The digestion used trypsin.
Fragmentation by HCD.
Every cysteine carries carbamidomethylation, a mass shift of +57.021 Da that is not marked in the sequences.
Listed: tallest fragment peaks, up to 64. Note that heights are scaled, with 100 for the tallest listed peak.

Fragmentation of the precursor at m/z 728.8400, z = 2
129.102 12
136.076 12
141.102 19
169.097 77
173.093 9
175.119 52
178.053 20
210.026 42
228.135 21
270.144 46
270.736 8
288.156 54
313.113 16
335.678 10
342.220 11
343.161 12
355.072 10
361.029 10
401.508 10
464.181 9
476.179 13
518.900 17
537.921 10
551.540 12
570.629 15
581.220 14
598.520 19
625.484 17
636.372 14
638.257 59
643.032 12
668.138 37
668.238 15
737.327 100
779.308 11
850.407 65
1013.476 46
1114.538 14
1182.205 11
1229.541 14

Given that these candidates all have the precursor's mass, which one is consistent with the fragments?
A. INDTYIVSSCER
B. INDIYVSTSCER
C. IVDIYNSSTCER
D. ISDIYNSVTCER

Best fit: A
Matched fragment ions of the b and y series: 8 for A, 5 for B, 1 for C and 1 for D.

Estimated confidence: firm
Explained peaks: {"y1": 175.12, "y5": 638.26, "y6": 737.33, "y7": 850.41, "y8": 1013.48, "y10": 1229.54, "b2": 228.14, "b3": 343.16, "immonium Y": 136.08}